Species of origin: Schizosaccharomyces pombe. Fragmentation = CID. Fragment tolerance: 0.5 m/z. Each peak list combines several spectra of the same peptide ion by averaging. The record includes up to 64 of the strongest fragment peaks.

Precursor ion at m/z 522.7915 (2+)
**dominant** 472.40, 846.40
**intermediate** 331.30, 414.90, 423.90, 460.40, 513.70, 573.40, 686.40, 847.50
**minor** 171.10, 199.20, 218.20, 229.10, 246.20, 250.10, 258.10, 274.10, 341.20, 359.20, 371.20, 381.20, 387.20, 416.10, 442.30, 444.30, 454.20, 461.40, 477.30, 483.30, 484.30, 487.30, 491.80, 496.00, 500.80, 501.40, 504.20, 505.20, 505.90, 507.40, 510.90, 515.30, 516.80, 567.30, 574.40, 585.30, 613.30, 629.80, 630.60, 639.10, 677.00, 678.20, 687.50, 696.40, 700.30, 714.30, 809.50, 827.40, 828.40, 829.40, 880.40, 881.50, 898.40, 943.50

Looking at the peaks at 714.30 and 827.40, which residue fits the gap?
The spacing of 113.10 matches leucine or isoleucine (L/I), whose residue mass is 113.08.

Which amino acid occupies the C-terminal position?
It is lysine (K).

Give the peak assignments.
218.20 = y2 +AK | 331.30 = y3 +L | 460.40 = y4 +E | 573.40 = y5 +L | 686.40 = y6 +L | 846.40 = y7 +C[Carbamidomethyl] | 423.90 = y7++ | 943.50 = y8 +P | 199.20 = b2 +TP | 359.20 = b3 +C[Carbamidomethyl] | 585.30 = b5 +LL | 714.30 = b6 +E | 827.40 = b7 +L | 898.40 = b8 +A | 442.30 = y4-H2O | 414.90 = y7-H2O++ | 454.20 = b4-H2O | 567.30 = b5-H2O | 696.40 = b6-H2O | 809.50 = b7-H2O | 880.40 = b8-H2O | 171.10 = a2 | 472.40 = b4 or y8++ | 513.70 = precursor-H2O++ | 461.40 = y4 13C | 574.40 = y5 13C | 687.50 = y6 13C | 847.50 = y7 13C | 881.50 = b8-H2O 13C

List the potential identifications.
TPC[Carbamidomethyl]LLELAK (almost certain)

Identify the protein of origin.
Putative glutathione S-transferase C460.02c (SPBC460.02c, B5BP46), residues 15 to 23.